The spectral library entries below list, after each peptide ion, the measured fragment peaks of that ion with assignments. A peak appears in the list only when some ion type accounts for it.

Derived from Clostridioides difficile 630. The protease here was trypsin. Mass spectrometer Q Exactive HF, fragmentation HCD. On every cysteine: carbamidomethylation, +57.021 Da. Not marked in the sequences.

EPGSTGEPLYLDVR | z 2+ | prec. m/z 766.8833
117.066 12 int GS-28
136.076 5 imm(Y)
145.061 3 int GS
175.119 10 y1
183.150 3 int PL-28
199.108 4 a2
209.092 27 b2-18
211.145 3 int PL
274.187 59 y2
288.119 4 int TGE
353.145 9 b4-18
389.213 6 y3
438.255 3 y7(2+)
502.300 5 y4
602.320 6 int PLYLD
665.362 11 y5
702.374 3 y13(2+)
778.447 4 y6
875.499 100 y7
1004.540 7 y8
1061.564 41 y9
1162.614 16 y10
1249.634 4 y11
1306.654 7 y12
ID confidence: 0.99